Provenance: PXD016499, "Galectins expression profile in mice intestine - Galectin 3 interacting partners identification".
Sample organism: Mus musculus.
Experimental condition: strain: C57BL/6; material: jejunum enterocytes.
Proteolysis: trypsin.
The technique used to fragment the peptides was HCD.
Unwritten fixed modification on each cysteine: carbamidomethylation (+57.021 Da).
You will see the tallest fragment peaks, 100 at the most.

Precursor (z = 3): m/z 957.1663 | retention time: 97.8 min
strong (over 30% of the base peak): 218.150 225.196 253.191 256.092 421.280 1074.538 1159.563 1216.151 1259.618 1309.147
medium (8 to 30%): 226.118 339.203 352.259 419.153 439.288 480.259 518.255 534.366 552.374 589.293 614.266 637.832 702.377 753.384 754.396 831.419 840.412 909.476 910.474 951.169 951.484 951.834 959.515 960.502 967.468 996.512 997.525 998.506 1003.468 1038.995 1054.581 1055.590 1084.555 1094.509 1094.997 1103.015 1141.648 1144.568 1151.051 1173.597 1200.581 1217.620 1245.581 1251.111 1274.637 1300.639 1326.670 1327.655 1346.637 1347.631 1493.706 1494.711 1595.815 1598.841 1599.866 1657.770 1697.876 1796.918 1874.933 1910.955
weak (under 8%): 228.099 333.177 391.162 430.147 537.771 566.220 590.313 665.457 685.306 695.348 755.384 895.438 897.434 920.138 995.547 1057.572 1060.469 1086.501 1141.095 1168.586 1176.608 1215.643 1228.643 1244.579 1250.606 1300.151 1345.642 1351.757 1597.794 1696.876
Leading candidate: [Delta:H(2)C(2)]-ILVSLLQASRDEEDTVDKELAGQDAK, probability 0.50
Measured neutral mass: 2868.477 Da
Fragment ions: 218.150 (y2), 225.196 (a2), 253.191 (b2), 333.177 (y3), 352.259 (b3), 421.280 (b4-H2O), 439.288 (b4), 480.259 (y9^2), 518.255 (y5), 534.366 (b5-H2O), 537.771 (y10^2), 552.374 (b5), 589.293 (y6), 637.832 (y12^2), 665.457 (b6), 695.348 (y13^2), 702.377 (y7), 831.419 (y8), 951.169 (precursor-H2O^3), 951.484 (precursor-NH3^3), 959.515 (y9), 1003.468 (y18^2), 1038.995 (y19^2), 1074.538 (y10), 1084.555 (b19^2), 1094.509 (y20-NH3^2), 1103.015 (y20^2), 1141.095 (b20^2), 1151.051 (y21-NH3^2), 1159.563 (y21^2), 1173.597 (y11), 1176.608 (b21^2), 1250.606 (y23-H2O^2), 1251.111 (y23-NH3^2), 1259.618 (y23^2), 1300.151 (y24-H2O^2), 1300.639 (y24-NH3^2), 1309.147 (y24^2), 1326.670 (b24^2), 1351.757 (b12), 1595.815 (b14), 1696.876 (b15), 1697.876 (b15 13C), 1910.955 (b17)